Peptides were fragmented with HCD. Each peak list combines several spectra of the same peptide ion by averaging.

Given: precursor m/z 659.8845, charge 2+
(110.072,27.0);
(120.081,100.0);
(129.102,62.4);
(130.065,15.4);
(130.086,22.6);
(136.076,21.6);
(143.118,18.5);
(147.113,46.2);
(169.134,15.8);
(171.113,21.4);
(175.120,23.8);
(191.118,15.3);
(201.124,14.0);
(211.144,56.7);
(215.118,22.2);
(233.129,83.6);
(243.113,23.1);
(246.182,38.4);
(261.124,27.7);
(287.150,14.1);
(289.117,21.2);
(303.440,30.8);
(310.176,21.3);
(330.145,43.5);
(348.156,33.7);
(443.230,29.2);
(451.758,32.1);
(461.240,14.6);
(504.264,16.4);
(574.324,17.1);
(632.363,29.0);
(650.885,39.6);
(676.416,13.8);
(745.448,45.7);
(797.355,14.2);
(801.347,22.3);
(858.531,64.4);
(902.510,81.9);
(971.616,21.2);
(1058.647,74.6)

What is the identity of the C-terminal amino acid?
K (lysine).

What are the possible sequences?
(+42.01)-AFSILLKEEVK
Estimated confidence: 99%

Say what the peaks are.
- imm. F, 120.081
- y1-H2O, 129.102
- y1-NH3, 130.086
- y1, 147.113
- internal SI, 201.124
- a2, 233.129
- b2-H2O, 243.113
- y2, 246.182
- b2, 261.124
- b3-H2O, 330.145
- b3, 348.156
- b4-H2O, 443.230
- b4, 461.240
- y4, 504.264
- b5, 574.324
- y5, 632.363
- precursor-H2O++, 650.885
- y6, 745.448
- y7, 858.531
- y8, 971.616
- y9, 1058.647

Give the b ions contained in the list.
b2, b3, b4 and b5.

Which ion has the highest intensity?
The ion observed at m/z 120.081 is imm. F. It represents the immonium ion of phenylalanine.

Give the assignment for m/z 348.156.
At m/z 348.156 the ion is b3, which denotes the first 3 residues (AFS), charge 1+.

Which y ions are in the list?
y1, y2, y4, y5, y6, y7, y8 and y9.